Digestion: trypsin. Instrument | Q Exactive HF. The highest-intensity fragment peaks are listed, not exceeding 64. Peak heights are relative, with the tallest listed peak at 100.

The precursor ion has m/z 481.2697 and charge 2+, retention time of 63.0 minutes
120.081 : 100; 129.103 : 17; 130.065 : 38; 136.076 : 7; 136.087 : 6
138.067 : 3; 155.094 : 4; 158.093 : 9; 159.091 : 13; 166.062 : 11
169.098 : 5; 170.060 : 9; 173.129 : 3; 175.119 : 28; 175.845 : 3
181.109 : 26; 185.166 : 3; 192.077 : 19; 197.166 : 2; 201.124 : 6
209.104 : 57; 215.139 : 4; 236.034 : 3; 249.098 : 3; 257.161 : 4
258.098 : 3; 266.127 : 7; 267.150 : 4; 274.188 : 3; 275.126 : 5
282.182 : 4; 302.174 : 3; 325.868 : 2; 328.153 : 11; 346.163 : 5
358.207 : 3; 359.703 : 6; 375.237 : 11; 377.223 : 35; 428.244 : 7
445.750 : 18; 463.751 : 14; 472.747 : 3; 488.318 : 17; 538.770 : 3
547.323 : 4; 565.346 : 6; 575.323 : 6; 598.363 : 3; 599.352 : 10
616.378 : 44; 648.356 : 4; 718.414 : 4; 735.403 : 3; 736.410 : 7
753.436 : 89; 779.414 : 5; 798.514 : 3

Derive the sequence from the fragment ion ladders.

Converting the precursor at m/z 481.2697 (2+) to neutral mass gives 960.525 Da.

The y ions, taken from the C-terminus, build up from water plus a proton (19.018):
y1 175.119: +156.101 = R
y2 274.188: +99.069 = V
y3 375.237: +101.049 = T
y4 488.318: +113.081 = L/I
y5 616.378: +128.060 = Q
y6 753.436: +137.058 = H
Remainder from the last y ion to MH+: 208.10 = maybe A + H; order not shown

The b ladder begins at 1.007 (a proton) and is read from the N-terminus:
b2 209.104: +208.097 = maybe A + H; order not shown
b3 346.163: +137.059 = H

From these steps alone: [208.097 Da]HQLTVR. Each L may be isoleucine.

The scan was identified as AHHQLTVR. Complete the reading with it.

The gap of 208.097 is AH, calculated 208.096.
Calculated mass 960.525 Da; observed 960.525 Da.

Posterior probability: 99%
Peak identities: 175.119: y1; 274.188: y2; 375.237: y3; 488.318: y4; 616.378: y5; 753.436: y6; 377.223: y6++; 445.750: y7++; 209.104: b2; 346.163: b3; 158.093: y1-NH3; 257.161: y2-NH3; 358.207: y3-NH3; 598.363: y5-H2O; 599.352: y5-NH3; 736.410: y6-NH3; 328.153: b3-H2O; 181.109: a2; 173.129: int. TV-CO; 201.124: int. TV; 215.139: int. LT; 266.127: int. HQ; 275.126: int. HH